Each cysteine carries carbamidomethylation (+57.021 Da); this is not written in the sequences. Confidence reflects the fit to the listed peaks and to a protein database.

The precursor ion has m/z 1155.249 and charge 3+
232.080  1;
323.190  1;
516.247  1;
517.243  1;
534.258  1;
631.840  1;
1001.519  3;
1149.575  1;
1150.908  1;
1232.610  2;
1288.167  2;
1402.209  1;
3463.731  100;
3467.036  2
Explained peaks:
- y9, 1001.519
- b5, 534.258
- b5-18, 516.247
- precursor-17^3, 1149.575
- precursor, 3463.731
Possible identities:
  TN[Deamidated]GIFQTQADIDNYKNAAGVVIQPNAKPGDFR (45%)

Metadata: The sample under study is from Flavobacterium johnsoniae. Recorded for this sample: medium: CYE medium. Enzymatic digestion was performed using trypsin. The spectra were recorded on timsTOF Pro.